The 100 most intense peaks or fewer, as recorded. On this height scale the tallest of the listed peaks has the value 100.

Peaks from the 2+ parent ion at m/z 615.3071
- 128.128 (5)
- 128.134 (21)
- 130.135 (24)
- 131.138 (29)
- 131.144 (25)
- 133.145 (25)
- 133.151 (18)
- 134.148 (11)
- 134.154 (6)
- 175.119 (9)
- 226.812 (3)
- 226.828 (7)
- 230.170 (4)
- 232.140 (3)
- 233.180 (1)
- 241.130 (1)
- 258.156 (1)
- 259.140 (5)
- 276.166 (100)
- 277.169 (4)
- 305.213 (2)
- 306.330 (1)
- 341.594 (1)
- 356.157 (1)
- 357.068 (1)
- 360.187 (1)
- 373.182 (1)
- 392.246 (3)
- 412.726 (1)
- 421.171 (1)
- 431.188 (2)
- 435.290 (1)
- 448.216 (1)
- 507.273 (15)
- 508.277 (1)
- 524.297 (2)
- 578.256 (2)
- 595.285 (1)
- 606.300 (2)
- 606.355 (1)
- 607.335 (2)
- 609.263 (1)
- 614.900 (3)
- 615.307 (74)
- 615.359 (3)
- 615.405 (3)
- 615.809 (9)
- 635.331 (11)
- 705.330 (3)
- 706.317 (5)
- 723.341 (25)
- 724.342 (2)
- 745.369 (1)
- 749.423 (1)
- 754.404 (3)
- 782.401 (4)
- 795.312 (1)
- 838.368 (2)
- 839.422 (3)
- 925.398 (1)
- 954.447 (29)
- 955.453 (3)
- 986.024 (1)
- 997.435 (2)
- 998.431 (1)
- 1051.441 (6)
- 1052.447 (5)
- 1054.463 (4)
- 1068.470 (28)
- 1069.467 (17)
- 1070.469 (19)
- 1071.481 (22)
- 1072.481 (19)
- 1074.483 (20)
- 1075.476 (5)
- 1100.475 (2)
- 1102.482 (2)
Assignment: [+304.2071]-SN[+0.9840]QFGDTR
Conf.: confident, 99%
Neutral mass: 1228.600 Da
Residues whose order the peaks leave open: none
Assigned peaks: 128.128 [reporter] | 128.134 [reporter] | 130.135 [reporter] | 131.138 [reporter] | 131.144 [reporter] | 133.145 [reporter] | 133.151 [reporter] | 134.148 [reporter] | 134.154 [reporter] | 175.119 [y1] | 258.156 [y2-H2O] | 259.140 [y2-NH3] | 276.166 [y2] | 277.169 [y2 iso1] | 305.213 [whole tag] | 373.182 [y3-H2O] | 392.246 [b1] | 421.171 [internal FGDT] | 431.188 [y4-NH3] | 448.216 [y4] | 507.273 [b2] | 508.277 [b2 iso1] | 578.256 [y5-NH3] | 595.285 [y5] | 606.300 [parent-H2O^2] | 607.335 [a3] | 615.307 [parent^2] | 615.809 [parent^2 iso1] | 635.331 [b3] | 705.330 [y6-H2O] | 706.317 [y6-NH3] | 723.341 [y6] | 724.342 [y6 iso1] | 754.404 [a4] | 782.401 [b4] | 838.368 [y7] | 839.422 [b5] | 954.447 [b6] | 955.453 [b6 iso1]

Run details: Cleavage enzyme: trypsin. The spectra were recorded on Orbitrap Fusion Lumos.